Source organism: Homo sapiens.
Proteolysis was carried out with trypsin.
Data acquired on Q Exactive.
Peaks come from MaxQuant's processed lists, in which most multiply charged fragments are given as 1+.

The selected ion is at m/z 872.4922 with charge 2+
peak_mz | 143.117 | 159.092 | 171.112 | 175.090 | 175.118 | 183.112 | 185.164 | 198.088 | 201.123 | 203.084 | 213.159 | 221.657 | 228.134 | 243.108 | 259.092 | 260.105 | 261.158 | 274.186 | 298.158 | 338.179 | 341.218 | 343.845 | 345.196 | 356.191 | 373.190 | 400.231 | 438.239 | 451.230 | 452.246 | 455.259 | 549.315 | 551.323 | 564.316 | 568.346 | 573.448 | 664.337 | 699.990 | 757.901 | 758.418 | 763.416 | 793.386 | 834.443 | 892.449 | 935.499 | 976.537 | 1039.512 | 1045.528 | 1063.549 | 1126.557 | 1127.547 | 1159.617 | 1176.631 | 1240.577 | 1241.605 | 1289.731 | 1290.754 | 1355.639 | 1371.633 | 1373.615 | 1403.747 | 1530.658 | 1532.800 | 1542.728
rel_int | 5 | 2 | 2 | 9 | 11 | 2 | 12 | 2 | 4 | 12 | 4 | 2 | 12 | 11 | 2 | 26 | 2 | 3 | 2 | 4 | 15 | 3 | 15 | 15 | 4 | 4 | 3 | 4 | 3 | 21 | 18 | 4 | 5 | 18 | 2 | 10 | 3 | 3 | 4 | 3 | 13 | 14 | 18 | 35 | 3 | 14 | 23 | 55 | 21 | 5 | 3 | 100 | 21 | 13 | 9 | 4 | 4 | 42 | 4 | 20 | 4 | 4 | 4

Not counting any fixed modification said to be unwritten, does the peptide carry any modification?
No modification to report.

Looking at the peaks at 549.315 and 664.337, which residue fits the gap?
Measured gap 115.022 versus residue mass 115.027: a match to aspartate (D).

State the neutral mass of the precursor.
M = (m/z − 1.00728) × 2 = 1742.970 Da.

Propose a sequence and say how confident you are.
  LVQNIIQTAVDQFVR (99%)

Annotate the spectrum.
y1: 175.12
y2: 274.19
y4: 549.32
y5: 664.34
y6: 763.42
y7: 834.44
y8: 935.50
y9: 1063.55
y10: 1176.63
y11: 1289.73
y12: 1403.75
b2: 213.16
b3: 341.22
b4: 455.26
b5: 568.35
y9-H2O: 1045.53
y10-NH3: 1159.62
y13-NH3²⁺: 757.90
b4-NH3: 438.24
b5-NH3: 551.32
a2: 185.16
int AV-CO: 143.12
int AV: 171.11
int VQ: 228.13
int QN: 243.11
int QNI: 356.19

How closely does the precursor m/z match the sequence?
We calculate m/z 872.4912, so the error is +1.1 ppm.

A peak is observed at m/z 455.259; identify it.
The peak at m/z 455.259 is the ion b4, which here means the first 4 residues (LVQN), charge 1+.

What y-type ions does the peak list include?
y1, y2, y4, y5, y6, y7, y8, y9, y10, y11 and y12.

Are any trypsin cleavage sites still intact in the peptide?
No missed sites.